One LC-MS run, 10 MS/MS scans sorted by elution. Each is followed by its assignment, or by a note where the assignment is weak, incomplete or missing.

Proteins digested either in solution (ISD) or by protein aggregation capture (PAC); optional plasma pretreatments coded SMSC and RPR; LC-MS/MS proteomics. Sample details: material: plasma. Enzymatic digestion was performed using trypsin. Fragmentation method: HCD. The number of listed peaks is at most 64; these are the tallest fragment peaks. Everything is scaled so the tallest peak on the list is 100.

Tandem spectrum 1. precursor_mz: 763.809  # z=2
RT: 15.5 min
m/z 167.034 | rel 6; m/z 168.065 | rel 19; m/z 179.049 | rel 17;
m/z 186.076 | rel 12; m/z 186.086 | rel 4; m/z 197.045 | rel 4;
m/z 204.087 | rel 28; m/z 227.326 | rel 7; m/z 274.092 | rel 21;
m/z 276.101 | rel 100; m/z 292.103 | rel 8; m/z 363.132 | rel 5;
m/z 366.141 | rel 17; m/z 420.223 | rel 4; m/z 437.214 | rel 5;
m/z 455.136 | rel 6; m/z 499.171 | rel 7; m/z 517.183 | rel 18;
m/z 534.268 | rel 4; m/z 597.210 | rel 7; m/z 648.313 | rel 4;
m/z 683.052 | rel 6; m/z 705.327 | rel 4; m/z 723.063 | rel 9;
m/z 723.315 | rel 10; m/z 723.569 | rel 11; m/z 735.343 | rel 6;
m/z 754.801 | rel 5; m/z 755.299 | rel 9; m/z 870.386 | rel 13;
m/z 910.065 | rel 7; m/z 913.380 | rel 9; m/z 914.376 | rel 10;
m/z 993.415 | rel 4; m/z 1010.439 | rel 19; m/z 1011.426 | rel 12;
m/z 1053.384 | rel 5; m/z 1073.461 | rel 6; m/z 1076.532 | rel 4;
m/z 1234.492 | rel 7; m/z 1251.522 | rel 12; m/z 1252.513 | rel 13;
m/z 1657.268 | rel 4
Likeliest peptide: QC(cam)NNPPPQNGGSPC(cam) (fairly confident)
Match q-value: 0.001; Order not shown by the fragments: Q1-N4, P6-G11
Interpreted peaks:
- 276.101: y2
- 1010.439: y10
- 517.183: b4
- 179.049: y1
- 1251.522: b12
- 914.376: y9 13C
- 913.380: y9
- 755.299: p-NH3(2+)
- 1234.492: b12-NH3
- 499.171: b4-H2O
- 597.210: b5-NH3
- 754.801: p-H2O(2+)
- 363.132: y3
- 437.214: internal PPQN
- 993.415: y10-NH3
- 420.223: internal PPPQ
- 534.268: internal PPPQN

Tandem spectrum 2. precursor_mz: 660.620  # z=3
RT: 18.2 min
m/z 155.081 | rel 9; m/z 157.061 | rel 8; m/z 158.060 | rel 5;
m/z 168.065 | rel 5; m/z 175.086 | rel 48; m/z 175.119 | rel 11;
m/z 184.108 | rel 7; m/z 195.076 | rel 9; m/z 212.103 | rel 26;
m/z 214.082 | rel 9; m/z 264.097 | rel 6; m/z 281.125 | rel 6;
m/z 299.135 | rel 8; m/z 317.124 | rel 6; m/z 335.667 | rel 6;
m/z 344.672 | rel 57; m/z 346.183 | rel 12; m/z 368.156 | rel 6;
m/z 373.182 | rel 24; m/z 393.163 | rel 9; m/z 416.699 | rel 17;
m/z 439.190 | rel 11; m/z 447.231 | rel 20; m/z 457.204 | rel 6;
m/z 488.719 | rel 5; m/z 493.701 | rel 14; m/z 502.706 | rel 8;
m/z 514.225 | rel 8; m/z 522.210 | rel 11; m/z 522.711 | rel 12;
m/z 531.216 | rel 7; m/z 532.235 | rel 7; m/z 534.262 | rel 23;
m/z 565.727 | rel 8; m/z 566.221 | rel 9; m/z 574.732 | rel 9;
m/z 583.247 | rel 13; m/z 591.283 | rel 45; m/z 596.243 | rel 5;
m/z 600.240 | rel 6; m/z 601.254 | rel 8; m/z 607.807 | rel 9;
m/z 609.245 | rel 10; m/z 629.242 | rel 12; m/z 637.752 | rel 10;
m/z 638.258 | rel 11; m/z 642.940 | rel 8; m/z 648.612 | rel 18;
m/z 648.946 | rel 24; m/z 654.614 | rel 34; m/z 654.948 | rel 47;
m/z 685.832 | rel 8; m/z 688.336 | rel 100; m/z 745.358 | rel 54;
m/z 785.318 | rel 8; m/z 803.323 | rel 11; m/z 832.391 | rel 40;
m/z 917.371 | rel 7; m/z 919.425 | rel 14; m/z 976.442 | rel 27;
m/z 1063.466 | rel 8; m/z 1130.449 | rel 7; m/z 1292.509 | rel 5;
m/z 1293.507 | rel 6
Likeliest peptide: NPSSAGSW(ox)NSGSSGPGSTGNR (fairly confident)
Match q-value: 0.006; Order not shown by the fragments: N1-P2, S4-A5, G19-N20
Interpreted peaks:
- 688.336: y7
- 344.672: y7(2+)
- 745.358: y8
- 654.948: p-NH3(3+)
- 591.283: y6
- 832.391: y9
- 654.614: p-H2O(3+)
- 976.442: y11
- 212.103: b2
- 373.182: y8(2+)
- 534.262: y5
- 447.231: y4
- 416.699: y9(2+)
- 919.425: y10
- 583.247: b7-H2O
- 346.183: y3
- 175.119: y1
- 439.190: b5-H2O
- 803.323: b8
- 155.081: internal GP
- 195.076: b2-NH3
- 601.254: b7
- 514.225: b6
- 785.318: b8-H2O
- 1063.466: y12
- 299.135: b3
- 917.371: b9
- 184.108: a2
- 1130.449: b12-H2O
- 532.235: y12(2+)
- 457.204: b5
- 368.156: b4-H2O
- 281.125: b3-H2O
- 1293.507: b14 13C
- 317.124: internal W(ox)N
- 335.667: y7-H2O(2+)
- 1292.509: b14

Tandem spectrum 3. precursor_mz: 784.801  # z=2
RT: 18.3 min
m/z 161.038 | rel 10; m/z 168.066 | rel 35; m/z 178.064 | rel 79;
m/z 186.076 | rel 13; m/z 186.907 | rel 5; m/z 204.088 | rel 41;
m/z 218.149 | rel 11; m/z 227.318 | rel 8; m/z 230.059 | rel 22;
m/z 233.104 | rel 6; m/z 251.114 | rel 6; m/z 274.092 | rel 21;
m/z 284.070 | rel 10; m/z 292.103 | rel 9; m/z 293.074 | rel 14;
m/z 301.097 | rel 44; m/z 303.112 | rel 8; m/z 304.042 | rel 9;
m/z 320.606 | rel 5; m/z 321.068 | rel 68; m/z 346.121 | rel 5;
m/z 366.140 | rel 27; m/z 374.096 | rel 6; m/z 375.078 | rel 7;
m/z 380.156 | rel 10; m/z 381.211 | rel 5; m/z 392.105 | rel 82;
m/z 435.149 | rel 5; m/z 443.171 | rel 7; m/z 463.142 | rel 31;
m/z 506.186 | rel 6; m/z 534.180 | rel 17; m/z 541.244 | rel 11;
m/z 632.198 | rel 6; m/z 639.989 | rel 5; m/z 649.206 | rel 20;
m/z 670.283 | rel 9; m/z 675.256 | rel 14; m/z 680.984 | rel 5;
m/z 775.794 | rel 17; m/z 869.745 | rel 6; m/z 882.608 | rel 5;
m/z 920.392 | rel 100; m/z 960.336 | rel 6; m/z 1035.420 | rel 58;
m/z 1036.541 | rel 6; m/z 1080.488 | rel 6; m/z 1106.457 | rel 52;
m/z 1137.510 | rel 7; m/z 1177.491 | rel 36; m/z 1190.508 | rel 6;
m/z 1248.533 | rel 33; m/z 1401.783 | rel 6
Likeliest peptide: C(cam)C(cam)AAADP(ox)HEC(cam)YAK (leaning); or C(cam)C(cam)AAADPH(ox)EC(cam)YAK (doubtful)
Interpreted peaks (top candidate):
- 920.392: y7
- 392.105: b3
- 321.068: b2
- 1035.420: y8
- 1106.457: y9
- 1177.491: y10
- 1248.533: y11
- 463.142: b4
- 366.140: internal DP(ox)H
- 649.206: b6
- 775.794: p-H2O(2+)
- 534.180: b5
- 293.074: a2
- 218.149: y2
- 541.244: y4
- 380.156: internal P(ox)HE
- 670.283: y5
- 303.112: internal C(cam)AA
- 506.186: a5
- 374.096: b3-H2O
- 251.114: internal P(ox)H
- 435.149: a4
- 381.211: y3

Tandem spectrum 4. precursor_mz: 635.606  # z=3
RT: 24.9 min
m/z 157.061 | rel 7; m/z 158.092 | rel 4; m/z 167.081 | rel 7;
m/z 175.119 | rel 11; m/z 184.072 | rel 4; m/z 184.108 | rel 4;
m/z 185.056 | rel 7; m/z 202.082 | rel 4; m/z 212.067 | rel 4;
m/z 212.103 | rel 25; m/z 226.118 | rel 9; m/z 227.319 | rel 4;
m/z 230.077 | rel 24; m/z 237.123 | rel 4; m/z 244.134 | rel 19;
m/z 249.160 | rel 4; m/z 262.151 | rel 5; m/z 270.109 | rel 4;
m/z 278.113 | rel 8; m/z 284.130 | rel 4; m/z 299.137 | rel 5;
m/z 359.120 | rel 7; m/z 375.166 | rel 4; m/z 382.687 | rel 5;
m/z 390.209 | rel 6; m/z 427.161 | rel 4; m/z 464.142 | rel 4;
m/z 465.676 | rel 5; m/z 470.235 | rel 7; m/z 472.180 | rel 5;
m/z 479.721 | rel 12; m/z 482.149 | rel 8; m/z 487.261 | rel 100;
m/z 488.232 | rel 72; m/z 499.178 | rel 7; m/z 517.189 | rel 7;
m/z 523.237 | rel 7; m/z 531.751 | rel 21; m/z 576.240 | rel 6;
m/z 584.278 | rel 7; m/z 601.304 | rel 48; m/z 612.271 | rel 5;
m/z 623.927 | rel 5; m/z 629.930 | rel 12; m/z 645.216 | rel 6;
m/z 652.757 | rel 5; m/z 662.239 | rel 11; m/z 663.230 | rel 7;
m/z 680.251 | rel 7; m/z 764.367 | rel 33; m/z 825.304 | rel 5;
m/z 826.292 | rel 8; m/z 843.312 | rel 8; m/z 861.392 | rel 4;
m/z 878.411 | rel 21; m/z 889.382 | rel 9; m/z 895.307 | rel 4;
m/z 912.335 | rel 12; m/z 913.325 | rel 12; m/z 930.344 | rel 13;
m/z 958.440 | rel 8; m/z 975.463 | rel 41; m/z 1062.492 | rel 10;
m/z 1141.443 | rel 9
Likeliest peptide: N(deam)NEGTYYSPNYNPQSR (tentative); or NN(deam)EGTYYSPNYNPQSR (tentative)
Interpreted peaks (top candidate):
- 487.261: y4
- 488.232: y8(2+)
- 601.304: y5
- 975.463: y8
- 764.367: y6
- 212.103: internal PN
- 230.077: b2
- 878.411: y7
- 531.751: y9(2+)
- 244.134: y4(2+)
- 930.344: b8
- 913.325: b8-NH3
- 912.335: b8-H2O
- 629.930: p-NH3(3+)
- 479.721: y8-NH3(2+)
- 175.119: y1
- 662.239: b6-H2O
- 1062.492: y9
- 226.118: internal PQ
- 1141.443: b10
- 843.312: b7
- 278.113: internal NY
- 958.440: y8-NH3
- 826.292: b7-NH3
- 470.235: y4-NH3
- 359.120: b3
- 680.251: b6
- 499.178: b5-H2O
- 523.237: y9-NH3(2+)
- 584.278: y5-NH3
- 663.230: b6-NH3
- 517.189: b5
- 390.209: y3
- 299.137: internal SPN
- 262.151: y2
- 382.687: y6(2+)
- 825.304: b7-H2O
- 375.166: internal PNY
- 184.108: internal PN-CO
- 158.092: y1-NH3
- 202.082: a2
- 212.067: b2-H2O

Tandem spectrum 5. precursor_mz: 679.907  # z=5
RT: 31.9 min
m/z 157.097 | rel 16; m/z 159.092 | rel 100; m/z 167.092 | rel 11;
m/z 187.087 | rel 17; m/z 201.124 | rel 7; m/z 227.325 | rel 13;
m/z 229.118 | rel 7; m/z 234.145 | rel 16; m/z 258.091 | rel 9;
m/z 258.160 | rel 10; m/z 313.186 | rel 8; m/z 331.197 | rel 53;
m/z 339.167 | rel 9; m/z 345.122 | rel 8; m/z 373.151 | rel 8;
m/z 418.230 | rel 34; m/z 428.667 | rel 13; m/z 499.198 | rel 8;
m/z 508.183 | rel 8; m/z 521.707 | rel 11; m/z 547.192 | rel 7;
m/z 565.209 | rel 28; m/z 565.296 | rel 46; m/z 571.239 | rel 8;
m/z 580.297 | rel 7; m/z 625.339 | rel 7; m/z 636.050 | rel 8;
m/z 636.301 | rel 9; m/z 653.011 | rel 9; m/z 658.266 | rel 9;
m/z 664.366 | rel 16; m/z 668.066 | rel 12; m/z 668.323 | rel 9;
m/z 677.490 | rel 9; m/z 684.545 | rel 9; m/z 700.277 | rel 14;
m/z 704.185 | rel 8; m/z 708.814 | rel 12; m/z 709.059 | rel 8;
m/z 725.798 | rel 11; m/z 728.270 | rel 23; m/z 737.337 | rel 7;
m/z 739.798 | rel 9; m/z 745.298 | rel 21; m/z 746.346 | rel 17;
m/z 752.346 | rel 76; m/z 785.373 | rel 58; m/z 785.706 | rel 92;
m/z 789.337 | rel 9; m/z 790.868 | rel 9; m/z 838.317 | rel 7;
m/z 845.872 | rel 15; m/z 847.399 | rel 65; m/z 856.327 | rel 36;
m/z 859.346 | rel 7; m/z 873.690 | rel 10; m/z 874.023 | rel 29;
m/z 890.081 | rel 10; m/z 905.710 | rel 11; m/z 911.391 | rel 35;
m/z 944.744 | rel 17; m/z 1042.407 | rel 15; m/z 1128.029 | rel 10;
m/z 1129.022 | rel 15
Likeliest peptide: SPC(cam)YGYQWVSEEHEEAH(cam)HTAYLVFSPSK (doubtful); or SPC(cam)YGYQWVSEEH(cam)EEAHHTAYLVFSPSK (doubtful); or SPC(cam)YGYQWVSEEHEEAHH(cam)TAYLVFSPSK (doubtful); or SPC(cam)YGYQWVSEEHEE(cam)AHHTAYLVFSPSK (doubtful)
Interpreted peaks (top candidate):
- 159.092: imm W
- 785.706: y20(3+) 13C
- 752.346: y19(3+)
- 847.399: y21(3+)
- 785.373: y20(3+)
- 331.197: y3
- 565.296: y5
- 856.327: b7
- 911.391: b22(3+)
- 418.230: y4
- 874.023: b21(3+) 13C
- 565.209: b5
- 728.270: b6
- 664.366: y6
- 157.097: a2
- 234.145: y2
- 1042.407: b8
- 700.277: a6
- 873.690: b21(3+)
- 1128.029: y19(2+)
- 890.081: y22(3+)
- 258.091: internal PC(cam)
- 313.186: y3-H2O
- 508.183: b4
- 345.122: b3
- 625.339: y11(2+)
- 838.317: b7-H2O
- 547.192: b5-H2O

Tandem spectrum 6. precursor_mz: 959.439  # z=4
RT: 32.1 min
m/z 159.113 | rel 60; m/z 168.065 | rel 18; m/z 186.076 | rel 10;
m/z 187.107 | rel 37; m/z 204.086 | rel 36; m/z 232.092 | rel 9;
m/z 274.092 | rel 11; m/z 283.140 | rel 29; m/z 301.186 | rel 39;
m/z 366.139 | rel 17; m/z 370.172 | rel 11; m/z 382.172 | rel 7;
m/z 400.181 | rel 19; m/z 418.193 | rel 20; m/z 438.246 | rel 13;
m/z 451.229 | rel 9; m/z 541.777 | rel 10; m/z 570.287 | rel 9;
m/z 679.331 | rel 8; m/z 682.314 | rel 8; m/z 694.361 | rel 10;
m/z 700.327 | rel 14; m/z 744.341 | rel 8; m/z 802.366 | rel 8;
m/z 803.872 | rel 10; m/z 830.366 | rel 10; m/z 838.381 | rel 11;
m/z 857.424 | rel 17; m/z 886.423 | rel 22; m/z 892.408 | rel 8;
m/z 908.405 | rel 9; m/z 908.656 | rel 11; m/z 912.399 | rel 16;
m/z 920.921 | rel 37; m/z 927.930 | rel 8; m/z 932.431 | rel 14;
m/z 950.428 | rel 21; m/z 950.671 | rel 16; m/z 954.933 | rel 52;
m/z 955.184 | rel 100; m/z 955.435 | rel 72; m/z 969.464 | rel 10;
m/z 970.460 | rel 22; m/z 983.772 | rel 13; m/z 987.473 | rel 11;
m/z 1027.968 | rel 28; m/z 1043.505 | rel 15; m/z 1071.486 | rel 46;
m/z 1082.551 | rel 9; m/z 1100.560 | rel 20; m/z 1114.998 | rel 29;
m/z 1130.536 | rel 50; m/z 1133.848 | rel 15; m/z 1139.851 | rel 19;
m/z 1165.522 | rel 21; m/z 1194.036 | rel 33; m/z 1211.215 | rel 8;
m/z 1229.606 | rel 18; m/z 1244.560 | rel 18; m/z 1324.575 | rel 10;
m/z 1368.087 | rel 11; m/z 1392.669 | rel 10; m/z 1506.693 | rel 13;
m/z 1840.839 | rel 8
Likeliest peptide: none found

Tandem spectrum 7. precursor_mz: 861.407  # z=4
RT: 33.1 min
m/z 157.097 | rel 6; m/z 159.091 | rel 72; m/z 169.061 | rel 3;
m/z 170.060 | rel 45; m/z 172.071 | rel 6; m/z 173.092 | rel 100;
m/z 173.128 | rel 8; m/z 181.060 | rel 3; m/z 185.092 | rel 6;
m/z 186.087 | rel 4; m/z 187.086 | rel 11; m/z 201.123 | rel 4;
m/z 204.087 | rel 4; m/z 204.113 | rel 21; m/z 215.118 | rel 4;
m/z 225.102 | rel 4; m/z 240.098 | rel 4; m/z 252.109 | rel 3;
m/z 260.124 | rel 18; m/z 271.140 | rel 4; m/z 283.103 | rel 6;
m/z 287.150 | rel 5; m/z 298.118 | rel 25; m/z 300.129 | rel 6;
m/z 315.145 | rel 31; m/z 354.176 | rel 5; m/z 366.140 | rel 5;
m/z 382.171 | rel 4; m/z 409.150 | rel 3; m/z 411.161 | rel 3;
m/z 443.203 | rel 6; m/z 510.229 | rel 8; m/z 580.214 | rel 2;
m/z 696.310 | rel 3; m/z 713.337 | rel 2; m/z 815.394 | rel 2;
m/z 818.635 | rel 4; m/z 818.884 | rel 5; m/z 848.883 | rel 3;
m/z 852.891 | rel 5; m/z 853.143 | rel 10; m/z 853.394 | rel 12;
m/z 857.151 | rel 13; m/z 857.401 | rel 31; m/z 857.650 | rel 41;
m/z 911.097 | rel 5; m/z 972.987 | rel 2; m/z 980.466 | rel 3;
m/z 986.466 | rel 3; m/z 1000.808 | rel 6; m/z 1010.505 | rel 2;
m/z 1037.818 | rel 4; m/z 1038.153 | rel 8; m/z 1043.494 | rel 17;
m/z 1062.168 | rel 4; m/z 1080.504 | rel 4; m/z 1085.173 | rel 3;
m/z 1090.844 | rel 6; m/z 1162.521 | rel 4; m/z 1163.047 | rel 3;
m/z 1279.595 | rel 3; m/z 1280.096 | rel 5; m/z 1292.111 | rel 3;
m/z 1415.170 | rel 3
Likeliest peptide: WQQGNVFSC(cam)SVMHEALHNHYTQKSLSLSPG (tentative)
Interpreted peaks:
- 173.092: y2
- 159.091: imm W
- 857.650: p-NH3(4+) 13C2
- 315.145: b2
- 857.401: p-NH3(4+) 13C
- 298.118: b2-NH3
- 260.124: y3
- 1043.494: y28(3+)
- 857.151: p-NH3(4+)
- 173.128: internal SL-CO
- 185.092: internal SP
- 1090.844: b28(3+)
- 1000.808: y27(3+)
- 300.129: internal QGN
- 443.203: b3
- 157.097: internal SP-CO
- 172.071: internal GN
- 287.150: a2
- 271.140: internal GNV
- 201.123: internal SL
- 186.087: internal QG
- 696.310: b6-NH3
- 1415.170: y25(2+)
- 1292.111: y23(2+)
- 252.109: internal HN
- 713.337: b6

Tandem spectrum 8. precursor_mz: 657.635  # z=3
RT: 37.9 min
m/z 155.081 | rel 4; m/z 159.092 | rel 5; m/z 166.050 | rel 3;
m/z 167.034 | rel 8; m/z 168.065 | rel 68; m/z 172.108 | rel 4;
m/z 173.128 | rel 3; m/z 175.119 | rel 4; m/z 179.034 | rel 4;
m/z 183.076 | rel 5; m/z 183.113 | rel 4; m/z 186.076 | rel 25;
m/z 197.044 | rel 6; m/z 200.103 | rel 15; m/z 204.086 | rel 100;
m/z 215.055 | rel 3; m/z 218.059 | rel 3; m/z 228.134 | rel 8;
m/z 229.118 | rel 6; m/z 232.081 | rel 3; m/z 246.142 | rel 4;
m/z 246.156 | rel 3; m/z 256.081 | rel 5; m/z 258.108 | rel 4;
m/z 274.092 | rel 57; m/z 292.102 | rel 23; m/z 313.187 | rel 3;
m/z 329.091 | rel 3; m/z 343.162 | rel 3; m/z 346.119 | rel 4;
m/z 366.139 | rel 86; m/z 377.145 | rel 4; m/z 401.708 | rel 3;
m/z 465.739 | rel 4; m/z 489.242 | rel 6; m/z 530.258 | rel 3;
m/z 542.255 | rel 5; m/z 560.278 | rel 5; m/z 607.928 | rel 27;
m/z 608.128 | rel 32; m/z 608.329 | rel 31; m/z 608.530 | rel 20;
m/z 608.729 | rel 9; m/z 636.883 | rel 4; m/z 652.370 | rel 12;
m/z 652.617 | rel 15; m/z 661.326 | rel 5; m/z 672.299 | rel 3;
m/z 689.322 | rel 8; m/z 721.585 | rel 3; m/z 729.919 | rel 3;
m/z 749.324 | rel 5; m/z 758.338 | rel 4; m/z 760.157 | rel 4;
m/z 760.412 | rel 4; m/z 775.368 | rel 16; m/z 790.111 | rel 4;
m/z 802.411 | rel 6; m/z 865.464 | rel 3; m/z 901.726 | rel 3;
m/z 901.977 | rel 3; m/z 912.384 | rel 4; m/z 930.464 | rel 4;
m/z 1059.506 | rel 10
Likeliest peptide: AQLNDFLQEYGTQGC(cam)QV (fairly confident)
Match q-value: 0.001; Order not shown by the fragments: A1-Q2, N4-D5, G11-C15, Q16-V17
Interpreted peaks:
- 200.103: b2
- 1059.506: b9
- 689.322: b6
- 228.134: y2-H2O
- 229.118: y2-NH3
- 802.411: b7
- 661.326: a6
- 183.076: b2-NH3
- 749.324: y7
- 542.255: b5
- 246.142: y2
- 912.384: y8
- 930.464: b8
- 172.108: a2
- 313.187: b3
- 672.299: b6-NH3

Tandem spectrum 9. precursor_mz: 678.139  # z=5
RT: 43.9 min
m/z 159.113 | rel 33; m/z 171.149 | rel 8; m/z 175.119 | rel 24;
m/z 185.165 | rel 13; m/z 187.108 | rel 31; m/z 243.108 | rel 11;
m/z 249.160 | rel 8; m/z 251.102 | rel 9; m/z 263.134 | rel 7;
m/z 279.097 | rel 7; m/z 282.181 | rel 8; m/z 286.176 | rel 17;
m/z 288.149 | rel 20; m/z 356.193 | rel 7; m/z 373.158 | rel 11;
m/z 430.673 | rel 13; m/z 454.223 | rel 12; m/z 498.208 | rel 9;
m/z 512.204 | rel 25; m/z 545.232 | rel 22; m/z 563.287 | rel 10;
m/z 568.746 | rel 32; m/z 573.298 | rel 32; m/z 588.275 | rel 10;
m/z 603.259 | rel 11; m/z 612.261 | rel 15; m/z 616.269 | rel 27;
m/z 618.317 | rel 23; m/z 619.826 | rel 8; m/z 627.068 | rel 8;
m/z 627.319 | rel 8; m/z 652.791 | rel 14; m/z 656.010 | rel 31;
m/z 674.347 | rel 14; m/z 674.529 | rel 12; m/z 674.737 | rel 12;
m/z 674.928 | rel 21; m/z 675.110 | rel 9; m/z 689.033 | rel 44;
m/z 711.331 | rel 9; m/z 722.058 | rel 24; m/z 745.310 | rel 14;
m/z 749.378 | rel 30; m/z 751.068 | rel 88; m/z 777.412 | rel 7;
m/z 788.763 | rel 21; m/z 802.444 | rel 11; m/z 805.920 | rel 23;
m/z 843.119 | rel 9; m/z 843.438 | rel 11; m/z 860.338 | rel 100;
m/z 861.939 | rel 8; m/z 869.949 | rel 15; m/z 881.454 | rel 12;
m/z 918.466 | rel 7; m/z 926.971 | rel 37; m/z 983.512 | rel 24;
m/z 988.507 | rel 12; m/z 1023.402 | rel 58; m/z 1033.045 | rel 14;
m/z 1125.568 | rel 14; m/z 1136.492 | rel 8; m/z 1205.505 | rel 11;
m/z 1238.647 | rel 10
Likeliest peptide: RMPC(cam)AEDYLSVVLNQLC(cam)VLHE(cam)KTPVSDR (tentative); or RMPC(cam)AEDYLSVVLNQLC(cam)VLHEK(cam)TPVSDR (doubtful); or RMPC(cam)AEDYLSVVLNQLC(cam)VLH(cam)EKTPVSDR (doubtful)
Interpreted peaks (top candidate):
- 860.338: b7
- 751.068: y19(3+)
- 1023.402: b8
- 689.033: y17(3+)
- 926.971: y15(2+)
- 159.113: internal SV-CO
- 573.298: y5
- 568.746: b9(2+)
- 656.010: y16(3+)
- 187.108: internal SV
- 749.378: y12(2+)
- 616.269: b5
- 512.204: b8(2+)
- 722.058: y18(3+)
- 983.512: y16(2+)
- 175.119: y1
- 618.317: y15(3+)
- 805.920: y13(2+)
- 545.232: b4
- 788.763: y20(3+)
- 288.149: b2
- 286.176: internal SVV
- 612.261: b10(2+)
- 869.949: y14(2+)
- 652.791: b11-H2O(2+)
- 674.347: y6
- 1125.568: y9
- 1033.045: y17(2+)
- 745.310: b6
- 430.673: b7(2+)
- 988.507: y8
- 881.454: y22(3+)
- 674.737: p-NH3(5+)
- 802.444: y7
- 243.108: internal NQ
- 1205.505: b10-H2O
- 603.259: b10-H2O(2+)
- 373.158: b6(2+)
- 1238.647: y10
- 563.287: y9(2+)
- 588.275: a5
- 843.119: y21(3+)
- 711.331: b12(2+)
- 251.102: internal DY-CO
- 619.826: y10(2+)
- 1136.492: b9
- 279.097: internal DY
- 356.193: internal LNQ

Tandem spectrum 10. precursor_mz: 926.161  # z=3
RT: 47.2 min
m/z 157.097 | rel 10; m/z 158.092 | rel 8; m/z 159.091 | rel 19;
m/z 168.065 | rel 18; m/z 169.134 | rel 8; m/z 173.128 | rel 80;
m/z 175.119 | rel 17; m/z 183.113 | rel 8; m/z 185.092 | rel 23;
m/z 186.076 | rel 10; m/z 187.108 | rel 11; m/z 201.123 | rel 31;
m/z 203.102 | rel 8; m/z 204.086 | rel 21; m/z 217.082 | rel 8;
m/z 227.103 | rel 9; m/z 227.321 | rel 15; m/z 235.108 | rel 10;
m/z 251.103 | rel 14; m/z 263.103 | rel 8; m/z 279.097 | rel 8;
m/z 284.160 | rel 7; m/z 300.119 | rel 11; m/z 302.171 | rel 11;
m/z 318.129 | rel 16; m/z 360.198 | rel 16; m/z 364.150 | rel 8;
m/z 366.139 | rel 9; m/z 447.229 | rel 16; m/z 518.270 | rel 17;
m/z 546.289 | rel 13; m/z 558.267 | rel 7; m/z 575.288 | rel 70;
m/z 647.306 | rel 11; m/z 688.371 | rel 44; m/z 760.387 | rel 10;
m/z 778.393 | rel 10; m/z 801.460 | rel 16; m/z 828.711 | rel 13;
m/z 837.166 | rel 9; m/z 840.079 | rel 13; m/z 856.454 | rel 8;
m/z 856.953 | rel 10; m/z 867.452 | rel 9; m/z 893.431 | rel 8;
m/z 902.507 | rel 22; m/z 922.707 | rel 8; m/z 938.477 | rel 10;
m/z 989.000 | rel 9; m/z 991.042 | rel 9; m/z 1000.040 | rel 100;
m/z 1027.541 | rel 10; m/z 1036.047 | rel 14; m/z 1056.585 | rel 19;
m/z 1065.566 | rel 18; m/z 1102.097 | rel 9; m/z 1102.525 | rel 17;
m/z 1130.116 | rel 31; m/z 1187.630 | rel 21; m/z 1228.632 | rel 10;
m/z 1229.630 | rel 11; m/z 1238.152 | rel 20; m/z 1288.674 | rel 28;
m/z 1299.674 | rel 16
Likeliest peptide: SITTDFIPSFRLVAYYTLIGASGQR (confident)
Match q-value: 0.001; Order not shown by the fragments: S1-I2, D5-F6, P8-V13, G23-Q24
Interpreted peaks:
- 1000.040: y18(2+)
- 173.128: a2
- 575.288: y6
- 688.371: y7
- 201.123: b2
- 1130.116: b20(2+)
- 1288.674: y23(2+)
- 185.092: internal PS
- 902.507: y9
- 1187.630: y21(2+)
- 1238.152: y22(2+)
- 1056.585: y19(2+)
- 1065.566: y10
- 518.270: y5
- 175.119: y1
- 447.229: y4
- 1299.674: y12
- 801.460: y8
- 360.198: y3
- 318.129: internal TTD
- 1036.047: b18-H2O(2+)
- 300.119: internal TTD-H2O
- 647.306: b6-H2O
- 302.171: b3
- 1229.630: y22-NH3(2+)
- 760.387: b7-H2O
- 157.097: internal PS-CO
- 856.953: b15(2+) 13C
- 1228.632: y11
- 235.108: internal SF
- 778.393: b7
- 991.042: y18-H2O(2+)
- 217.082: internal TD
- 203.102: internal TT
- 183.113: b2-H2O
- 364.150: internal TDF
- 856.454: b15(2+)
- 263.103: internal DF
- 158.092: y1-NH3
- 284.160: b3-H2O
- 558.267: y6-NH3